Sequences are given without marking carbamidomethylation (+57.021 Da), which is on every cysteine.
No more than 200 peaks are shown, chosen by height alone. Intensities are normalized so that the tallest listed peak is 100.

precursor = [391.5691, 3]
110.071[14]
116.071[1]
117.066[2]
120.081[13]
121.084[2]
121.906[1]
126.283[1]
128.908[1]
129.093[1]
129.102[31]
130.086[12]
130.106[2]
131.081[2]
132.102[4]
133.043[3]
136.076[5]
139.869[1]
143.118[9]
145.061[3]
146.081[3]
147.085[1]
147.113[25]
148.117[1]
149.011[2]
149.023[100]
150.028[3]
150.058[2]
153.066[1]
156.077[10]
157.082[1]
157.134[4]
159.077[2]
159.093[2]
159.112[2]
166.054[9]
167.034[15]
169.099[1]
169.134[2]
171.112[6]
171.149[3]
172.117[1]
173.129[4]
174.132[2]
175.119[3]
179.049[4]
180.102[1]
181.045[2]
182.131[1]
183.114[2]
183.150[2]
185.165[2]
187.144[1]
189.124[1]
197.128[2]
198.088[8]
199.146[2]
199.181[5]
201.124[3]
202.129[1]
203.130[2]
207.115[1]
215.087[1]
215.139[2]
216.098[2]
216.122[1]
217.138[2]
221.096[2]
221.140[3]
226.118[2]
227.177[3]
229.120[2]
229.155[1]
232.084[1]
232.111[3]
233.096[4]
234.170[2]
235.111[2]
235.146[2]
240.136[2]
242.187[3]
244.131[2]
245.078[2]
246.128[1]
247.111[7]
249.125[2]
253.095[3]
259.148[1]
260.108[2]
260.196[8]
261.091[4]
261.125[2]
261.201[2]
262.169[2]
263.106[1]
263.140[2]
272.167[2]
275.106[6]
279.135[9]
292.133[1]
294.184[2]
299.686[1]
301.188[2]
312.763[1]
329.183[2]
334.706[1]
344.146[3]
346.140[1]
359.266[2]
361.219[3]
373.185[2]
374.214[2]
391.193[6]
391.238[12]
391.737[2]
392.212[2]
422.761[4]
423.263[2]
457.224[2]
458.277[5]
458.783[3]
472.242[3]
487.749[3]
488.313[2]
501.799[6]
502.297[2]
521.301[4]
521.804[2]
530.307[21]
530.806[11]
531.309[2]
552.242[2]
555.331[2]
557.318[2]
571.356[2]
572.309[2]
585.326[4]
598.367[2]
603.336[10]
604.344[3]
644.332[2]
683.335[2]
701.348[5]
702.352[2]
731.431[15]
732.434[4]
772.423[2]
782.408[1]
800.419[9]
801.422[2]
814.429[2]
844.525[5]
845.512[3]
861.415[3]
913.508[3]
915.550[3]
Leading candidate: LGSALKDEVLK
Probability: 99%
Could also be: none close
Chemical formula: C52H93N13O17 | Precursor error: +3.6 ppm | Explained intensity: 36% | Bond coverage: 10 of 10 | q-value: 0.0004 | Source protein: Small ribosomal subunit protein uS5 (rps2, Q6NWC3) | Observed mass: 1171.685 Da | Stretches of unproven order: none
Matched peaks: [(129.102, "y1-H2O"), (130.086, "y1-NH3"), (130.106, "y1-H2O M+1"), (143.118, "a2"), (147.113, "y1"), (148.117, "y1 M+1"), (171.112, "b2"), (172.117, "b2 M+1"), (198.088, "int(GSA-H2O)"), (216.098, "int(GSA)"), (240.136, "b3-H2O"), (242.187, "y2-H2O"), (260.196, "y2"), (261.201, "y2 M+1"), (301.188, "a4"), (329.183, "b4"), (344.146, "int(DEV)"), (359.266, "y3"), (422.761, "y7 2+"), (423.263, "y7 2+ M+1"), (458.277, "y8 2+"), (458.783, "y8 2+ M+1"), (472.242, "int(KDEV)"), (488.313, "y4"), (501.799, "y9 2+"), (502.297, "y9 2+ M+1"), (521.301, "y10-H2O 2+"), (521.804, "y10-H2O 2+ M+1"), (530.307, "y10 2+"), (530.806, "y10 2+ M+1"), (531.309, "y10 2+ M+2"), (585.326, "y5-H2O"), (603.336, "y5"), (604.344, "y5 M+1"), (731.431, "y6"), (732.434, "y6 M+1"), (814.429, "b8"), (844.525, "y7"), (913.508, "b9"), (915.550, "y8")]

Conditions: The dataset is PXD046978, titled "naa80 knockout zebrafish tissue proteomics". Organism of origin: Danio rerio. Sample details: material: gut; genotype: wild type. Digestion: trypsin. These are HCD spectra acquired on Orbitrap Exploris 480.